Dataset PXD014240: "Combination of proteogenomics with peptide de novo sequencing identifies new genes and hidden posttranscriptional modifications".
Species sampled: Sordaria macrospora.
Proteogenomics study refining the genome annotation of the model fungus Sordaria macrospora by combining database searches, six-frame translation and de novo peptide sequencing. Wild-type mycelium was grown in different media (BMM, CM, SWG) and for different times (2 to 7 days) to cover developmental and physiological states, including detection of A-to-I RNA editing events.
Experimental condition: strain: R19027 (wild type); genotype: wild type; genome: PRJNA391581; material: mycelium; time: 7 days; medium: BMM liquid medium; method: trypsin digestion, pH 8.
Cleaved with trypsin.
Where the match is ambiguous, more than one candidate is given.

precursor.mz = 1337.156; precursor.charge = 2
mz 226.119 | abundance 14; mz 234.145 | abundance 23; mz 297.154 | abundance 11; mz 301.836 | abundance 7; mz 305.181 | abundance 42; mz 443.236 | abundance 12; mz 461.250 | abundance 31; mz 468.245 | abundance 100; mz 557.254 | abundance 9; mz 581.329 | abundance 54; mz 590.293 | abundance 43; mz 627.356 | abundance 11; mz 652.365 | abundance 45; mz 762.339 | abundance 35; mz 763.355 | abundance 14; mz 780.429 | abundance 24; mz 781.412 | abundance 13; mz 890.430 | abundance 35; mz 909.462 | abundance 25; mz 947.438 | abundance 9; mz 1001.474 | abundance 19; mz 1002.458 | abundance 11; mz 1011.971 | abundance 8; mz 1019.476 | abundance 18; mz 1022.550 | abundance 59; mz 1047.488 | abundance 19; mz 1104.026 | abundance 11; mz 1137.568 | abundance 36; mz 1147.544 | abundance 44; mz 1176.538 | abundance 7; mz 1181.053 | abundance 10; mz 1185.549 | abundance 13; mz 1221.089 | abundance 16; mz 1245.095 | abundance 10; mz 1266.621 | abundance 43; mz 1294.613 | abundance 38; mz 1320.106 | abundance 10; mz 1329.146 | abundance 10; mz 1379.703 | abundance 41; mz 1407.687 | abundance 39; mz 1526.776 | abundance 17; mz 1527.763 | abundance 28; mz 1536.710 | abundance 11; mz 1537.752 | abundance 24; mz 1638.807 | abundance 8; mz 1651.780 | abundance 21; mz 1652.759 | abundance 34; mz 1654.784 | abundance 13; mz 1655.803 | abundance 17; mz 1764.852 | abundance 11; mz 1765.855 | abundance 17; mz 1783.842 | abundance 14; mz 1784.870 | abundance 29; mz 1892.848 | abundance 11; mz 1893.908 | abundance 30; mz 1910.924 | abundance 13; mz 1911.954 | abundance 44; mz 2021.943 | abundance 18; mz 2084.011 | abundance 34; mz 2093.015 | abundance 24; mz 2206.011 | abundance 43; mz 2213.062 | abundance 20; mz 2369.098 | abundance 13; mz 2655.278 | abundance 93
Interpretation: ANKFEGDKEQFLEDLEQALYASK [confident]
Modified residues: none
Calculated mass: 2672.2970 Da
Bonds covered: 17 of 22
Protein match: 6-phosphogluconate dehydrogenase, decarboxylating (SMACR_02832, A0A8S9A005)
Taxon: Sordaria macrospora
Order not shown by the fragments: A1-F4, G6-D7, S22-K23
Peak identities:
| m/z | ion |
|---|---|
| 234.145 | y2 |
| 297.154 | b3-NH3 |
| 305.181 | y3 |
| 443.236 | b4-H2O |
| 461.250 | b4 |
| 468.245 | y4 |
| 581.329 | y5 |
| 590.293 | b5 |
| 652.365 | y6 |
| 762.339 | b7 |
| 780.429 | y7 |
| 890.430 | b8 |
| 909.462 | y8 |
| 947.438 | b16++ |
| 1001.474 | b9-H2O |
| 1002.458 | b9-NH3 |
| 1019.476 | b9 |
| 1022.550 | y9 |
| 1137.568 | y10 |
| 1147.544 | b10 |
| 1176.538 | b20-NH3++ |
| 1266.621 | y11 |
| 1294.613 | b11 |
| 1379.703 | y12 |
| 1407.687 | b12 |
| 1526.776 | y13 |
| 1536.710 | b13 |
| 1651.780 | b14 |
| 1764.852 | b15 |
| 1765.855 | y15-H2O |
| 1893.908 | b16 |
| 1911.954 | y16 |
| 2021.943 | b17 |
| 2084.011 | y18 |
| 2213.062 | y19 |
| 2369.098 | b20 |